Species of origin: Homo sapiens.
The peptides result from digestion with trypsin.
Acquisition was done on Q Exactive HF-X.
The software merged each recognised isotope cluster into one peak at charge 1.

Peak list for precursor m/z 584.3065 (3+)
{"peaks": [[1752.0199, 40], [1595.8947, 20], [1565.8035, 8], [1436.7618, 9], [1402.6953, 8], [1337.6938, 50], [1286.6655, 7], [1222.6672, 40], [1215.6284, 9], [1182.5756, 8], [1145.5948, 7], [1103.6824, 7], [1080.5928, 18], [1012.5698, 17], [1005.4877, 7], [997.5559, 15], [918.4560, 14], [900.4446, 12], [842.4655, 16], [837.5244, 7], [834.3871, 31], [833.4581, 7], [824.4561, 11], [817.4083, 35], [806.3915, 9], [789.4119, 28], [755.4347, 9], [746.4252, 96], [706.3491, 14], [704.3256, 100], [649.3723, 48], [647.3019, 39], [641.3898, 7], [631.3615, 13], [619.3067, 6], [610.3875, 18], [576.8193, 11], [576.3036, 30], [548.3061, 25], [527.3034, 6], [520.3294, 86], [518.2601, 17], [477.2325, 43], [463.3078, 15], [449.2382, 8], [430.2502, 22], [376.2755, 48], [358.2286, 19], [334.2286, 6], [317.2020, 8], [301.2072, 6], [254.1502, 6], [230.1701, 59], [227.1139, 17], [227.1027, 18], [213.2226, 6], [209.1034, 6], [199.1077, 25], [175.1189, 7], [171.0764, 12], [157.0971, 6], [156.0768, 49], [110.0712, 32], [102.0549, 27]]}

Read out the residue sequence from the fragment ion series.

The uncharged mass of the precursor at m/z 584.3065 (3+) is 1749.898 Da.

y-ion series, C-terminus onward, starting at 19.018 (water plus a proton):
y1 376.2755: +357.2577 = K(+229.16)
y2 463.3078: +87.0323 = S
y3 520.3294: +57.0216 = G
y4 649.3723: +129.0429 = E
y5 746.4252: +97.0529 = P
y6 833.4581: +87.0329 = S
End of the y ladder to MH+: 917.45 = unidentified residues

The b ladder begins at 1.007 (a proton) and is read from the N-terminus:
b1 358.2286: +357.2213 = Q with the terminal +229.16
b2 518.2601: +160.0315 = C(+57.02)
b3 647.3019: +129.0418 = E
b4 704.3256: +57.0237 = G
b5 817.4083: +113.0827 = L/I
b6 918.4560: +101.0477 = T
b7 1005.4877: +87.0317 = S

Matched to (+229.16)-QC(+57.02)EGITSPEGSK(+229.16), 1749.897 Da calc. These steps cannot tell L from I.

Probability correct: 0.99
Annotated peaks: imm(E) (102.0549), int PE-CO (199.1077), int PE (227.1027), cleaved tag (230.1701), b(1) (358.2286), y(1) (376.2755), y(2) (463.3078), b(2) (518.2601), y(3) (520.3294), a(3) (619.3067), y(4)-H2O (631.3615), b(3) (647.3019), y(4) (649.3723), b(4) (704.3256), y(5) (746.4252), a(5) (789.4119), b(5) (817.4083), y(6) (833.4581), b(6)-H2O (900.4446), b(6) (918.4560), b(7) (1005.4877)